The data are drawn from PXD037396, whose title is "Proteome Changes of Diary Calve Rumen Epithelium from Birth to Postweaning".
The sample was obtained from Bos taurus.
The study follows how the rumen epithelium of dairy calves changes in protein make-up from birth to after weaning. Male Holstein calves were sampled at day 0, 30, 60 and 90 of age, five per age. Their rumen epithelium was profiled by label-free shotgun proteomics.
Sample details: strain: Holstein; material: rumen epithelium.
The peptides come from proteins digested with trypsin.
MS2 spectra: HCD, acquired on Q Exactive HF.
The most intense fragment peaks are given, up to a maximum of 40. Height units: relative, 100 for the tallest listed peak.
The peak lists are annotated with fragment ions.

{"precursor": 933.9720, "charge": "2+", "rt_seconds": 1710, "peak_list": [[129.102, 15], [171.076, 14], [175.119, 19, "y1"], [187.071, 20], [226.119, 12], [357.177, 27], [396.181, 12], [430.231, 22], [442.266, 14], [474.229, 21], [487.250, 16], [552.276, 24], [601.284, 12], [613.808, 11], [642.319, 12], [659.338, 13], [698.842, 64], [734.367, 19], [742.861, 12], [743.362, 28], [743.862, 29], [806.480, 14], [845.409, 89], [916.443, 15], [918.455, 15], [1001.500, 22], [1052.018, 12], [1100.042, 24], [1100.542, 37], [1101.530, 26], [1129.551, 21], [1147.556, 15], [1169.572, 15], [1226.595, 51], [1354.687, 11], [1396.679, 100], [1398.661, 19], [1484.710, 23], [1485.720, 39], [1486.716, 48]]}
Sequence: KVTYENAYGEFVGPHR, about even, 60% / C[Carbamidomethyl]GIFAYLNYHVPRTR, less likely, 10%
More than one sequence is compatible with the scan.
Measured neutral mass: 1865.929 Da
Probably co-isolated: VEGDLKGPEVDIEGPEGK [z=2] - y4 430.231, y5 487.250, y11 1169.572, y12 1226.595, y13 1354.687